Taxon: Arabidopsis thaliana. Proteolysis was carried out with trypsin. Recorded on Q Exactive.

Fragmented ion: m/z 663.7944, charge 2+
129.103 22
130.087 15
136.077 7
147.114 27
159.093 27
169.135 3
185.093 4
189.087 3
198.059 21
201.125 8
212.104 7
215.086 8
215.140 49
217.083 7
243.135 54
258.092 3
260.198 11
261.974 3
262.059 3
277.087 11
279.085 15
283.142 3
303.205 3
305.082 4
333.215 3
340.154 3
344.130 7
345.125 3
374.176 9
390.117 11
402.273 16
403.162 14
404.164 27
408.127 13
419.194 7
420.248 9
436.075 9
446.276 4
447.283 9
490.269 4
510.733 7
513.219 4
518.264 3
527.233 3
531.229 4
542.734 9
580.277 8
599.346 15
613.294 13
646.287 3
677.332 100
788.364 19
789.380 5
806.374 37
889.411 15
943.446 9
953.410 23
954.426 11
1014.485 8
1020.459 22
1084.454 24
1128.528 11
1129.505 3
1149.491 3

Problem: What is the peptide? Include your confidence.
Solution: LEMM[+15.9949]EPC[+57.0215]SSVK
Confidence: very strong
Alternative assignments: none close

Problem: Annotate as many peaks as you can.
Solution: 129.103 y1-H2O | 130.087 y1-NH3 | 147.114 y1 | 215.140 a2 | 243.135 b2 | 258.092 int. PC[+57.0215] | 277.087 int. M[+15.9949]E | 279.085 int. MM[+15.9949] | 333.215 y3 | 345.125 int. PC[+57.0215]S | 374.176 b3 | 390.117 int. EMM[+15.9949]-H2O | 408.127 int. EMM[+15.9949] | 420.248 y4 | 510.733 y9-CH4SO²⁺ | 531.229 int. PC[+57.0215]SSV | 542.734 y9²⁺ | 580.277 y5 | 677.332 y6 | 788.364 y7-H2O | 806.374 y7 | 889.411 y8-CH4SO | 953.410 y8 | 1020.459 y9-CH4SO | 1084.454 y9 | 1149.491 y10-CH4SO

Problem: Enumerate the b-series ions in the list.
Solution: b2 and b3.

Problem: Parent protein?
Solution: Cysteine synthase 1 (OASA1, P47998), residues 36 to 46 (other genes whose proteins hold it: 11).

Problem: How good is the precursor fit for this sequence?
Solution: theoretical_mz=663.7905; error=+5.8 ppm.

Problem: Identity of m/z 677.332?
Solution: m/z 677.332 is labelled y6, which refers to the last 6 residues (PCSSVK), charge 1+.